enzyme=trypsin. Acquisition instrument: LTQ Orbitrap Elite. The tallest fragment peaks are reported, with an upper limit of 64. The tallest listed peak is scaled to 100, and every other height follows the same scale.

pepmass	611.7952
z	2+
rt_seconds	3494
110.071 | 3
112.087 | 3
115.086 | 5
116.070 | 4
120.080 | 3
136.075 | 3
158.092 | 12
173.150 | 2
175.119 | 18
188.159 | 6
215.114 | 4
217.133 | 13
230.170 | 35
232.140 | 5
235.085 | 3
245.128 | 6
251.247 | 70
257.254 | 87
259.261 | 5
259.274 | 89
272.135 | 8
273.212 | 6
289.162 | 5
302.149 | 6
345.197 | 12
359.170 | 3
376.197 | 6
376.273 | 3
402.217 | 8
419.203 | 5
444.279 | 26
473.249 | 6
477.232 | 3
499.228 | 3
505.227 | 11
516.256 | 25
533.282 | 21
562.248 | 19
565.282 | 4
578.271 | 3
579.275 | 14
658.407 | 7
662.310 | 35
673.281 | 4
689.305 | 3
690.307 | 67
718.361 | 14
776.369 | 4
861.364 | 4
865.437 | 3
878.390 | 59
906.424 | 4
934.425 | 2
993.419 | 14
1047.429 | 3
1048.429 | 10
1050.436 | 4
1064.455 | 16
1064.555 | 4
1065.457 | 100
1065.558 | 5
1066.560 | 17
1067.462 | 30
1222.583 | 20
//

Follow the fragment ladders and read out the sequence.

The precursor ion at m/z 611.7952 carries charge 2+, so its neutral mass is 1221.576 Da.

Take water plus a proton (19.018) as the start and read the y series from the C-terminus:
y1 175.119: +156.101 = R
y2 232.140: +57.021 = G
y3 289.162: +57.022 = G
y5 533.282: +244.120 = possibly F + P, or L/I + M
y7 718.361: +185.079 = possibly A + N, or G + Q
y8 878.390: +160.029 = C(+57.02)
Taking the last y ion from MH+ leaves 344.19 = D with the terminal +229.16

b series (read from the N-terminus; start 1.007, a proton):
b1 345.197: +344.190 = D with the terminal +229.16
b2 505.227: +160.030 = C(+57.02)
b3 562.248: +57.021 = G
b4 690.307: +128.059 = Q
b6 934.425: +244.118 = possibly F + P, or L/I + M
Gap from the last b ion to MH+ - H2O: 270.15 = possibly N + R

The steps fix (+229.16)-DC(+57.02)GQ{244.118}GGR, where a mass stands for residues that they leave open.

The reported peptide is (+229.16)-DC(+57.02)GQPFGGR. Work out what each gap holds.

Gap 244.118 -> PF (244.121)
The peptide's calculated mass is 1221.576 Da.

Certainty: secure, 99%
Peak assignments: 175.119 (y1); 232.140 (y2); 289.162 (y3); 533.282 (y5); 718.361 (y7); 878.390 (y8); 345.197 (b1); 505.227 (b2); 562.248 (b3); 690.307 (b4); 934.425 (b6); 158.092 (y1-NH3); 215.114 (y2-NH3); 272.135 (y3-NH3); 419.203 (y4-NH3); 516.256 (y5-NH3); 861.364 (y8-NH3); 673.281 (b4-NH3); 477.232 (a2); 662.310 (a4); 1222.583 (prec); 302.149 (int(PFG)); 359.170 (int(PFGG)); 112.087 (imm. R-NH3); 120.080 (imm. F); 230.170 (cleaved tag)